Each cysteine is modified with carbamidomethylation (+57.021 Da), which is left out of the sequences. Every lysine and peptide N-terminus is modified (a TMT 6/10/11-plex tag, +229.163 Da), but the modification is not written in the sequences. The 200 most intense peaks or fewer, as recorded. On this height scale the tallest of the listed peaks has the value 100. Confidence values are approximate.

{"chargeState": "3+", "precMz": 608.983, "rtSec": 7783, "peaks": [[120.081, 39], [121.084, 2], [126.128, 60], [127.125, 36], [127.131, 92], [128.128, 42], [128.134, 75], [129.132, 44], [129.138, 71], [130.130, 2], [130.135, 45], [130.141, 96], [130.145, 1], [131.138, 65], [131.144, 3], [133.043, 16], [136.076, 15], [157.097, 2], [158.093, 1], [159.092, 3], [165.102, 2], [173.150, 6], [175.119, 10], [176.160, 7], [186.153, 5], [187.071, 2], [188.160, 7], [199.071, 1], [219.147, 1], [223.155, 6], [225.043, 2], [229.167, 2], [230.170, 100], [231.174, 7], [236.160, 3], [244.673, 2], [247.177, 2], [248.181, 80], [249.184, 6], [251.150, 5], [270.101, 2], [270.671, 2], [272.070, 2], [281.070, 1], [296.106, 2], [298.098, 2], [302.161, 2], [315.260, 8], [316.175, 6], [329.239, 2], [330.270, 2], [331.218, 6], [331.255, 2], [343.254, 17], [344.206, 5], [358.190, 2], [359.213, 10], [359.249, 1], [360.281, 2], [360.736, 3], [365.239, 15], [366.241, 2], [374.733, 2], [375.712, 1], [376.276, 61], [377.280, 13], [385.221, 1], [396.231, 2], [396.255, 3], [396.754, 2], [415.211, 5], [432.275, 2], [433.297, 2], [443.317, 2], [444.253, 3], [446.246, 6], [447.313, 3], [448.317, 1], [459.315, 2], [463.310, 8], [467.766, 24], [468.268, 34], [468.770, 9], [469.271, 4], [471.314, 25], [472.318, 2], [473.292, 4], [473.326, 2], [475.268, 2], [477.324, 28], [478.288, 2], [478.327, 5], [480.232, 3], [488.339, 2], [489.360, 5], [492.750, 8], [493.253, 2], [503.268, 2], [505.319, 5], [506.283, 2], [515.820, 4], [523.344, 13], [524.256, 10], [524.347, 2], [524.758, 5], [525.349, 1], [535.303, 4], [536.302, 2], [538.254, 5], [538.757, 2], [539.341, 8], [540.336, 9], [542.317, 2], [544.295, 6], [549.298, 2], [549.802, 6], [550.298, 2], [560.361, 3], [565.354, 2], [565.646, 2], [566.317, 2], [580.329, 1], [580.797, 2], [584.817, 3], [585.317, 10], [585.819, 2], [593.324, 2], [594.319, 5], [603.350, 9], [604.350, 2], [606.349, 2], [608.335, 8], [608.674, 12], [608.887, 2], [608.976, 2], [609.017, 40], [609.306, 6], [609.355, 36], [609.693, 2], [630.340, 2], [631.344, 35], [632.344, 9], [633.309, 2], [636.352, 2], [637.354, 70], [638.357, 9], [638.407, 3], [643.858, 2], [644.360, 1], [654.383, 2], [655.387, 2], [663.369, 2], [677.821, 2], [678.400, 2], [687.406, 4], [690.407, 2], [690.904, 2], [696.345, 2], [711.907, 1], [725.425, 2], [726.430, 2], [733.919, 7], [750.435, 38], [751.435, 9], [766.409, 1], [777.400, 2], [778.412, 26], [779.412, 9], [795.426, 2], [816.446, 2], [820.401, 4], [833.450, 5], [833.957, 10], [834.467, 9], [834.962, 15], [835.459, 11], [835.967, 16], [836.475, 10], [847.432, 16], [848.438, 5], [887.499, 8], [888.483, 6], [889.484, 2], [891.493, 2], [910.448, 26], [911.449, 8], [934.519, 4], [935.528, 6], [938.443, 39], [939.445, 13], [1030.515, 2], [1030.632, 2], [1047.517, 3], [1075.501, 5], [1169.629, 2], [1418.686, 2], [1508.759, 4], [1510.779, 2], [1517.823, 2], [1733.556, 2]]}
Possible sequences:
1. LQCFCHLCTK: 99%
Molecular formula: C73[13C]8H131N19[15N]2O20S3; Backbone bonds with an ion: 9 of 9; Species: Homo sapiens; Observed mass: 1823.927 Da; Cleavage: one end was not made by the enzyme
Fragment annotation: 120.081 immonium F | 121.084 immonium F 13C | 126.128 reporter ion | 127.125 reporter ion | 127.131 reporter ion | 128.128 reporter ion | 128.134 reporter ion | 129.132 reporter ion | 129.138 reporter ion | 130.130 reporter ion | 130.135 reporter ion | 130.141 reporter ion | 130.145 reporter ion | 131.138 reporter ion | 131.144 reporter ion | 133.043 immonium C(cam) | 230.170 intact tag | 231.174 intact tag 13C | 315.260 a1 | 343.254 b1 | 359.249 y1-NH3 | 376.276 y1 | 377.280 y1 13C | 443.317 a2 | 444.253 y5++ | 459.315 y2-H2O | 471.314 b2 | 472.318 b2 13C | 477.324 y2 | 478.327 y2 13C | 538.254 b6++ | 538.757 b6++ 13C | 603.350 a3 | 604.350 a3 13C | 631.344 b3 | 632.344 b3 13C | 637.354 y3 | 638.357 y3 13C | 677.821 y8++ | 750.435 y4 | 751.435 y4 13C | 778.412 b4 | 779.412 b4 13C | 887.499 y5 | 910.448 a5 | 911.449 a5 13C | 938.443 b5 | 939.445 b5 13C | 1075.501 b6

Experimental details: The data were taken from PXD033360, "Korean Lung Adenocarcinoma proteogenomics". The sample was taken from Homo sapiens. Sample details: material: lung tissue; clinical group: never-smoker lung adenocarcinoma without EGFR or ALK alteration; extract: tryptic peptides, high-pH reversed-phase fraction, global proteome; fraction: 22. The proteins had been digested by trypsin. Fragmentation was carried out by HCD, with Q Exactive as the instrument.